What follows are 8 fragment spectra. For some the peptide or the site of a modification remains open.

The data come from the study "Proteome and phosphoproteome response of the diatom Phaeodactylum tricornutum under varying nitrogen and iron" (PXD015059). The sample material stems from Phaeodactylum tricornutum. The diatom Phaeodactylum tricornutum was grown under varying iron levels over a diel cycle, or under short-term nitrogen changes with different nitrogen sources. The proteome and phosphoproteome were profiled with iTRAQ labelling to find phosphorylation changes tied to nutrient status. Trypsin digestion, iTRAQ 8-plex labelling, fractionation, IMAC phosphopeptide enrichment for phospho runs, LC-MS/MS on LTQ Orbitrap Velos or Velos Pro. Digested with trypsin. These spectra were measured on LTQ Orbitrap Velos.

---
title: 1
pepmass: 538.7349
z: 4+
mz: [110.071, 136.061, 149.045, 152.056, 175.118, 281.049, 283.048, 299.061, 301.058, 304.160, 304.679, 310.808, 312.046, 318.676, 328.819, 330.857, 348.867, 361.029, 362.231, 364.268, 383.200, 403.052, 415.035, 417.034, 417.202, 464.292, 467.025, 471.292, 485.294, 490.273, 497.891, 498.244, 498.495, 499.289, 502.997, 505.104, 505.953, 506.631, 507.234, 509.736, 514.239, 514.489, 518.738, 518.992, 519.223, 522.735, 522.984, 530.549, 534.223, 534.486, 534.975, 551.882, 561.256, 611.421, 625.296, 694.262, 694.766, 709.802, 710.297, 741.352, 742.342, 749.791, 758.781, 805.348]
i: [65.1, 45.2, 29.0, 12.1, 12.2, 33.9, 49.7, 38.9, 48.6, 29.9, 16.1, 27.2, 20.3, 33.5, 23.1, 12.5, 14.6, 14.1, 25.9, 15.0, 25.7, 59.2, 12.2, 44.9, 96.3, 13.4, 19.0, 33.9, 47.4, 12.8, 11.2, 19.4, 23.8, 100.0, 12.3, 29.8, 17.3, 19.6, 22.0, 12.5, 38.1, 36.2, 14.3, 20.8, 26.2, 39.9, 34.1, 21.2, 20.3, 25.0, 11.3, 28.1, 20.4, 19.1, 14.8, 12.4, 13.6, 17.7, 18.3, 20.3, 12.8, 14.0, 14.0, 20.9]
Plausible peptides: {"(itraq8)-GHHESGRDS(ph)PM(ox)GAEER": "85%", "(itraq8)-GHHES(ph)GRDSPM(ox)GAEER": "10%"}
Residues whose order the peaks leave open: S5-S9, P10-M11, G12-E14
Fragment ions (first sequence): y1 = 175.118 | y2 = 304.160 | y5 = 561.256 | y7 = 805.348 | y12^2+ = 694.262 | y13^2+ = 758.781 | y14^3+ = 551.882 | b1 = 362.231 | b2 = 499.289 | b3^2+ = 318.676 | b4^2+ = 383.200 | y7-CH4SO = 741.352 | y13-H3PO4^2+ = 709.802 | y13-H2O^2+ = 749.791 | b9-H3PO4^2+ = 625.296 | a2 = 471.292 | p-H3PO4^4+ = 514.239 | p-CH4SO^4+ = 522.735 | p-H2O^4+ = 534.223 | p-NH3^4+ = 534.486 | imm. H = 110.071 | p-H3PO4^4+ M+1 = 514.489 | p-CH4SO^4+ M+1 = 522.984 | y12^2+ M+1 = 694.766 | y13-H3PO4^2+ M+1 = 710.297

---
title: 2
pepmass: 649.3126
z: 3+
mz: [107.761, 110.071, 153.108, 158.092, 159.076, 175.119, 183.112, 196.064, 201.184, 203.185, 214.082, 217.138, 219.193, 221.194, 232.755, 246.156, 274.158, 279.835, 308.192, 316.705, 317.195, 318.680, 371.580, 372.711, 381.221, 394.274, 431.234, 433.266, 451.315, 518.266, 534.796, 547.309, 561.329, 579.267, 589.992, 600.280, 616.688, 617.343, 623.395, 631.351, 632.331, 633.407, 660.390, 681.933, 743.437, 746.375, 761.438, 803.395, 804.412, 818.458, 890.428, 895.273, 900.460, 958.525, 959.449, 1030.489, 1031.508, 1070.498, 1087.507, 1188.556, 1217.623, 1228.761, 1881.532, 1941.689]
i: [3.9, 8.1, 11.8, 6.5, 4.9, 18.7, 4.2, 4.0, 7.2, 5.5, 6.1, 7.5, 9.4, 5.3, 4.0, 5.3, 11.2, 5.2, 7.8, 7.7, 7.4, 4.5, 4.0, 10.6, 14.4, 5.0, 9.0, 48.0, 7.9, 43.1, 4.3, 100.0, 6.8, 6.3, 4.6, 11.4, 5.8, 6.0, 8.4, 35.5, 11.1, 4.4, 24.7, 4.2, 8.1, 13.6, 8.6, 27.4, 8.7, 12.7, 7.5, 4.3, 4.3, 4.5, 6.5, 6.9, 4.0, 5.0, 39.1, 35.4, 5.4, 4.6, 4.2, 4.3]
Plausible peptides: {"(itraq8)-QNITGAS(ph)SGDLSNAAR": "90%", "(itraq8)-QNITGASS(ph)GDLSNAAR": "5%"}
Residues whose order the peaks leave open: A6-S7
Fragment ions (first sequence): y1 = 175.119 | y2 = 246.156 | y3 = 317.195 | y4 = 431.234 | y5 = 518.266 | y6 = 631.351 | y7 = 746.375 | y8 = 803.395 | y9 = 890.428 | b1 = 433.266 | b2 = 547.309 | b3 = 660.390 | b4 = 761.438 | b5 = 818.458 | y1-NH3 = 158.092 | y10-H3PO4 = 959.449 | y11-H3PO4 = 1030.489 | y12-H3PO4 = 1087.507 | y13-H3PO4 = 1188.556 | b4-H2O = 743.437 | b7-H3PO4 = 958.525 | b10-H3PO4 = 1217.623 | int(TG) = 159.076

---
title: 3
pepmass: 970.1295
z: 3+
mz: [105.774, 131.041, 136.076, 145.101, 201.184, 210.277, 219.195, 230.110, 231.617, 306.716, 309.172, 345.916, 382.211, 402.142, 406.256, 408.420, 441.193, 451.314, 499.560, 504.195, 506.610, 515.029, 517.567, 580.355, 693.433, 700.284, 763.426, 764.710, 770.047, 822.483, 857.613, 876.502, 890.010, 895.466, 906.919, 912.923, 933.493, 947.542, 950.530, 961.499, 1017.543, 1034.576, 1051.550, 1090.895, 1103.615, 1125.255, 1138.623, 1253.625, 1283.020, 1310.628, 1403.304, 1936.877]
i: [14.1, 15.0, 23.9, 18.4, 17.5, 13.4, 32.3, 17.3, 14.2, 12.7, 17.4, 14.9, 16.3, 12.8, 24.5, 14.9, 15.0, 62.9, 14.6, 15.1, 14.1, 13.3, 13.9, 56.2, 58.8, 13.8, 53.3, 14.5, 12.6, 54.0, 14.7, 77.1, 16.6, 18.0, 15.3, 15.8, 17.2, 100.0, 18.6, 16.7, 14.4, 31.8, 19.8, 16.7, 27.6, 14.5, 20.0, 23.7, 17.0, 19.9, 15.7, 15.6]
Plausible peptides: {"(itraq8)-TTQQLASS(ph)YSM(ox)GDSTQELEK(itraq8)": "55%", "(itraq8)-TTQQLASSYS(ph)M(ox)GDSTQELEK(itraq8)": "35%", "(itraq8)-TTQQLASSY(ph)SM(ox)GDSTQELEK(itraq8)": "5%"}
Fragment ions (first sequence): y1 = 451.314 | y2 = 580.355 | y3 = 693.433 | y4 = 822.483 | y5 = 950.530 | y7 = 1138.623 | y8 = 1253.625 | b1 = 406.256 | b4 = 763.426 | b5 = 876.502 | b6 = 947.542 | b7 = 1034.576 | b7-NH3 = 1017.543 | b8-H3PO4 = 1103.615 | int(TQ) = 230.110 | imm. Y = 136.076

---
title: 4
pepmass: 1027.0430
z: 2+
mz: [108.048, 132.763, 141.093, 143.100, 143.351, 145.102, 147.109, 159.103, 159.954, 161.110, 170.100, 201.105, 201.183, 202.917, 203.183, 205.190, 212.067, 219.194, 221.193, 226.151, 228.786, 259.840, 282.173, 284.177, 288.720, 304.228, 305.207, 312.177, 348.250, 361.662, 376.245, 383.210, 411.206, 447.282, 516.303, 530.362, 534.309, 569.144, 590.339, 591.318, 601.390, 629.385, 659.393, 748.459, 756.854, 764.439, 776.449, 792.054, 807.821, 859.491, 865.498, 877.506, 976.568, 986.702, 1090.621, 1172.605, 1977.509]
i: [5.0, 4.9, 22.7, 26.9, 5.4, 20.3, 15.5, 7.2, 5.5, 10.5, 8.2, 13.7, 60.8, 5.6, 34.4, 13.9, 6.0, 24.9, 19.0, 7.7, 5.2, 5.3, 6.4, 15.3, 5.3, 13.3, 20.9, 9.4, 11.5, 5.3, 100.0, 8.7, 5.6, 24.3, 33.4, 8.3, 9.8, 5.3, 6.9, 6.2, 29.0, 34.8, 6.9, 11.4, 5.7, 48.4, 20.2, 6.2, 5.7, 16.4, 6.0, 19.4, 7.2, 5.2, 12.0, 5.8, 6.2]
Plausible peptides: {"(itraq8)-AAS(ph)LFTVNTPK(itraq8)ES": "98%"}
Residues whose order the peaks leave open: S3-F5, T6-N8, P10-S13
Fragment ions: y4 = 764.439 | y5 = 865.498 | y8^2+ = 590.339 | b1 = 376.245 | b2 = 447.282 | b3-H3PO4 = 516.303 | b4-H3PO4 = 629.385 | b5-H3PO4 = 776.449 | b6-H3PO4 = 877.506 | b7-H3PO4 = 976.568 | b8-H3PO4 = 1090.621 | a1 = 348.250 | int(PK(itraq8)E) = 659.393

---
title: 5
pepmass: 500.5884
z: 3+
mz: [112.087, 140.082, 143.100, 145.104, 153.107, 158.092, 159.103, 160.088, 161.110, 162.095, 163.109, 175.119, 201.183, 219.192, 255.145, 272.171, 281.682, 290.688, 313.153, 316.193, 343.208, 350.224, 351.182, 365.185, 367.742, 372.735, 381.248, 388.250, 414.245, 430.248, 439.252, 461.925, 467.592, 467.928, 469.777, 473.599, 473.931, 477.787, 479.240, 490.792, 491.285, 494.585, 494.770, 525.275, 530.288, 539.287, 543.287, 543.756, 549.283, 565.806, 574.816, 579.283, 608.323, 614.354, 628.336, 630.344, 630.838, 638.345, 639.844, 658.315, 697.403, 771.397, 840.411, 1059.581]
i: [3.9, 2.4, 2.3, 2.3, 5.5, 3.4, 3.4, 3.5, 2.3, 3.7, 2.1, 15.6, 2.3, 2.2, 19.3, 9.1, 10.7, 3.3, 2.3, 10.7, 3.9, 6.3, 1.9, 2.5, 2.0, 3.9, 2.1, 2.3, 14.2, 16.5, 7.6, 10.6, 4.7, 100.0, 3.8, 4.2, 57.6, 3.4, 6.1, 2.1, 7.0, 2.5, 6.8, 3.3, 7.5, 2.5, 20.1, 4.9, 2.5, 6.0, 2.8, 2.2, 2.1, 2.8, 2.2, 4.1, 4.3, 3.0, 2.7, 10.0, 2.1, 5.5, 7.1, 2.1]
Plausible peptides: {"(itraq8)-TRS(ph)LDEAAPR": "90%", "(itraq8)-T(ph)RSLDEAAPR": "5%"}
Residues whose order the peaks leave open: T1-R2
Fragment ions (first sequence): y1 = 175.119 | y2 = 272.171 | y3 = 343.208 | y4 = 414.245 | y5 = 543.287 | y6 = 658.315 | y7 = 771.397 | b2^2+ = 281.682 | b3^2+ = 365.185 | b5^2+ = 479.240 | b6^2+ = 543.756 | b7^2+ = 579.283 | y1-NH3 = 158.092 | y2-NH3 = 255.145 | y5-H2O = 525.275 | y8-H3PO4 = 840.411 | b3-H3PO4^2+ = 316.193 | b4-H3PO4^2+ = 372.735 | b5-H3PO4^2+ = 430.248 | b6-H3PO4^2+ = 494.770 | b7-H3PO4 = 1059.581 | b7-H3PO4^2+ = 530.288 | b8-H3PO4^2+ = 565.806 | p-H3PO4^3+ = 467.928 | p-H2O^3+ = 494.585 | imm. R-NH3 = 112.087

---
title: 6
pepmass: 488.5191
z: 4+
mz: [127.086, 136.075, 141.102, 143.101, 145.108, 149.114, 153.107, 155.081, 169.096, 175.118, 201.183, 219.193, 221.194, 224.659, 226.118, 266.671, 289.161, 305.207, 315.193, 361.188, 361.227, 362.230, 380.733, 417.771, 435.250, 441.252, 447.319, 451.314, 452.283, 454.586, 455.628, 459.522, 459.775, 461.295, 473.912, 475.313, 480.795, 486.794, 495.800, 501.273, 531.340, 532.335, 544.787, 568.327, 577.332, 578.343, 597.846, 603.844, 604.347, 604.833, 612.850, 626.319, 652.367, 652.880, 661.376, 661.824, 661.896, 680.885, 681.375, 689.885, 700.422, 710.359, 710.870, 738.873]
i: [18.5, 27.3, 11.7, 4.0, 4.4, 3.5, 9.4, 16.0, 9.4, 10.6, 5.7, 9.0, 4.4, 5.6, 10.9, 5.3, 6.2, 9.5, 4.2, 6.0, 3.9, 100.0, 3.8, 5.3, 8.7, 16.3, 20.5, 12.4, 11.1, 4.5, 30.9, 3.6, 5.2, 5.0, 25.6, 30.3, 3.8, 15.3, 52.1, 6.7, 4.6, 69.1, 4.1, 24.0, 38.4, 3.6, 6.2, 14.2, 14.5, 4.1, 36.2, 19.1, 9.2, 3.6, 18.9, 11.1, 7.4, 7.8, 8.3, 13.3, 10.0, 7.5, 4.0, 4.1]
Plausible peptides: {"(itraq8)-GIGPAYSS(ph)K(itraq8)INR": "95%", "(itraq8)-GIGPAYS(ph)SK(itraq8)INR": "5%"}
Residues whose order the peaks leave open: P4-A5, K9-I10
Fragment ions (first sequence): y1 = 175.118 | y2 = 289.161 | y4^2+ = 417.771 | y5^2+ = 501.273 | y6^2+ = 544.787 | y7^2+ = 626.319 | y9^2+ = 710.359 | y9^3+ = 473.912 | y10^2+ = 738.873 | b1 = 362.230 | b2 = 475.313 | b3 = 532.335 | b5 = 700.422 | y5-H3PO4^2+ = 452.283 | y6-H3PO4^2+ = 495.800 | y7-H3PO4^2+ = 577.332 | y8-H3PO4^2+ = 612.850 | y9-H3PO4^2+ = 661.376 | y10-H3PO4^2+ = 689.885 | a2 = 447.319 | int(GP-CO) = 127.086 | int(PA-CO) = 141.102 | int(GP) = 155.081 | int(PA) = 169.096 | int(GPA) = 226.118 | imm. Y = 136.075

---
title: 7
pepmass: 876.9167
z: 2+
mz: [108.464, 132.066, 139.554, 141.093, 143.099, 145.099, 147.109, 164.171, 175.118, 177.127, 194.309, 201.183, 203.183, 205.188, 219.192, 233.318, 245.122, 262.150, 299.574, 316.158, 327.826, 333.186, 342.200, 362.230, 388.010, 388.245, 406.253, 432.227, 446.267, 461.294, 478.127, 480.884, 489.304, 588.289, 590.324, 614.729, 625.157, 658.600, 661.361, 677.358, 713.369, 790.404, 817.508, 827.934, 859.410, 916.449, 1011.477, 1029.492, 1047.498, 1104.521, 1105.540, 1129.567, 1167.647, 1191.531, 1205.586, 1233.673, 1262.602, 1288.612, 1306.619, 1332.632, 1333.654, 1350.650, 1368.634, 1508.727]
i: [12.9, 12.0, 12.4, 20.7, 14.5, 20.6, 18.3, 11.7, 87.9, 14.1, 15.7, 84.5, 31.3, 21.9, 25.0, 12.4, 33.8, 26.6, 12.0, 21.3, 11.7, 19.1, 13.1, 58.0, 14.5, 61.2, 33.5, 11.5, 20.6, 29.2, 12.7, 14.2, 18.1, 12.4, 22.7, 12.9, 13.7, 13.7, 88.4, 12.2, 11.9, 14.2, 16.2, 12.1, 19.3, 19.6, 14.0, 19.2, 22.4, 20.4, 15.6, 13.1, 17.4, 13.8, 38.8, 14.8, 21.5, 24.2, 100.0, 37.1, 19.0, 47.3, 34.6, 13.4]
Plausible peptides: {"(itraq8)-TTTSTS(ph)EAGSLASR": "40%", "(itraq8)-TTTS(ph)TSEAGSLASR": "30%", "(itraq8)-TT(ph)TSTSEAGSLASR": "10%", "(itraq8)-TTTST(ph)SEAGSLASR": "5%"}
Fragment ions (first sequence): y1 = 175.118 | y2 = 262.150 | y3 = 333.186 | y4 = 446.267 | y6 = 590.324 | y7 = 661.361 | y8 = 790.404 | b1 = 406.253 | y2-NH3 = 245.122 | y3-NH3 = 316.158 | y11-H3PO4 = 1047.498 | p-H3PO4^2+ = 827.934

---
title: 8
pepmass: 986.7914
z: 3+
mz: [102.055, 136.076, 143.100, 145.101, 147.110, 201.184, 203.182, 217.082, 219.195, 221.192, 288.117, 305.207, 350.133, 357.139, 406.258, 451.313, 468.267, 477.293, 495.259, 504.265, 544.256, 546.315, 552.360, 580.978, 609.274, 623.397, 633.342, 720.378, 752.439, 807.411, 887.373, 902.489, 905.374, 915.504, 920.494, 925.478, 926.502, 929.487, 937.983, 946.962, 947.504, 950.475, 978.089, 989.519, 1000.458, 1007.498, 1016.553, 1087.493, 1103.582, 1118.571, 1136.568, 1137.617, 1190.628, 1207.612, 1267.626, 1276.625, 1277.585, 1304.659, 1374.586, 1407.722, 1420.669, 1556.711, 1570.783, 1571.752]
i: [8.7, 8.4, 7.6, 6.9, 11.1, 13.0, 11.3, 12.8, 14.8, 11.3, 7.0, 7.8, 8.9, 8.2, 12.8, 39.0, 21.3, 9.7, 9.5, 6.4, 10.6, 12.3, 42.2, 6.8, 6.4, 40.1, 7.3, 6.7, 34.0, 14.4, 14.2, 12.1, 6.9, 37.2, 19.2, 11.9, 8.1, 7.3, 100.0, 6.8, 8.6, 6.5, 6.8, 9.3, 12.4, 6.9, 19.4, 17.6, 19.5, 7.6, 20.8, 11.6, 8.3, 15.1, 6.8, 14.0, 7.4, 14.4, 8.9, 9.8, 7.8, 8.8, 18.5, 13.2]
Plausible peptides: {"(itraq8)-TAS(ph)SSSLSEASFDGGSSTYEATK(itraq8)": "75%", "(itraq8)-TASS(ph)SSLSEASFDGGSSTYEATK(itraq8)": "20%"}
Fragment ions (first sequence): y1 = 451.313 | y2 = 552.360 | y3 = 623.397 | y4 = 752.439 | y5 = 915.504 | y6 = 1016.553 | y7 = 1103.582 | y8 = 1190.628 | y10 = 1304.659 | b1 = 406.258 | b2 = 477.293 | b6 = 905.374 | b3-H3PO4 = 546.315 | b4-H3PO4 = 633.342 | b5-H3PO4 = 720.378 | b6-H3PO4 = 807.411 | b6-H2O = 887.373 | b7-H3PO4 = 920.494 | b7-H2O = 1000.458 | b8-H2O = 1087.493 | b9-H3PO4 = 1136.568 | b10-H3PO4 = 1207.612 | b11-H2O = 1374.586 | b13-H3PO4 = 1556.711 | int(SE) = 217.082 | int(SEA) = 288.117 | int(SFD) = 350.133 | imm. E = 102.055 | imm. Y = 136.076